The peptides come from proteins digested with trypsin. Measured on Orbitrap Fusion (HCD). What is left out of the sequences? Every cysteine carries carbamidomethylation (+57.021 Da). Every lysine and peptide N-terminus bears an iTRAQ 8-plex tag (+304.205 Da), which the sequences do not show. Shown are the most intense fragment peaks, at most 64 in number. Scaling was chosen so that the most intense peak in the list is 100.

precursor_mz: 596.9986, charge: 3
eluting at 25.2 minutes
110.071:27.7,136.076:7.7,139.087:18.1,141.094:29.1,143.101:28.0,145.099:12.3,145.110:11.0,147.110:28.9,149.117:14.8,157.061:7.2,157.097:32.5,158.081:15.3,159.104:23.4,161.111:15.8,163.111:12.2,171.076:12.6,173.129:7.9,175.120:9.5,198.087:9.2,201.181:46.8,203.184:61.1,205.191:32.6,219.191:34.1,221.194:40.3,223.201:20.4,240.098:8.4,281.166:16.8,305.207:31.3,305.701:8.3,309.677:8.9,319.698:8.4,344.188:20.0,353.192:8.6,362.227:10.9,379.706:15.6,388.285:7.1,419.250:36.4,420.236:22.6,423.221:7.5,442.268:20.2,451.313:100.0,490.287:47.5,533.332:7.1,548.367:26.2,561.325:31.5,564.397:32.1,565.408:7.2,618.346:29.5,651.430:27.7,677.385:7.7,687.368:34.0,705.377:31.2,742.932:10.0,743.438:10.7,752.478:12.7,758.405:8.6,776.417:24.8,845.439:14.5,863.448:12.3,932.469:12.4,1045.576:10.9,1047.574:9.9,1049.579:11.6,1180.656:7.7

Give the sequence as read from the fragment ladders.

The neutral mass calculated from the precursor m/z 596.9986 and charge 3+ is 1787.974 Da.

The y ions, taken from the C-terminus, build up from water plus a proton (19.018):
y1 451.313: +432.295 = K(+304.21)
y2 564.397: +113.084 = L/I
y3 651.430: +87.033 = S
y4 752.478: +101.048 = T
Delta (MH+ - last y): 1036.50 = a gap that this step does not resolve

Series: b; read from: N-terminus; start: a proton (1.007):
b1 419.250: +418.243 = N with the terminal +304.21
b2 490.287: +71.037 = A
b3 561.325: +71.038 = A
b4 618.346: +57.021 = G
b5 705.377: +87.031 = S
b6 776.417: +71.040 = A
b7 863.448: +87.031 = S

From b 863.448, y 752.478 and the neutral mass: 174.06 = possibly S + S

Combined: NAAGSAS(174.06 Da)TSLK. These steps give only the mass of each gap. L stands for leucine or isoleucine, which have the same mass.

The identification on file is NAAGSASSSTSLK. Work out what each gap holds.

- SS: calculated 174.064, observed 174.06
Peptide mass: 1787.984 Da (calculated).

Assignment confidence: 99%
Peak annotations:
ion	m/z
y1	451.313
y2	564.397
y3	651.430
y4	752.478
b1	419.250
b2	490.287
b3	561.325
b4	618.346
b5	705.377
b6	776.417
b7	863.448
b5-H2O	687.368
b6-H2O	758.405
b7-H2O	845.439
b8-H2O	932.469
a3	533.332
a5	677.385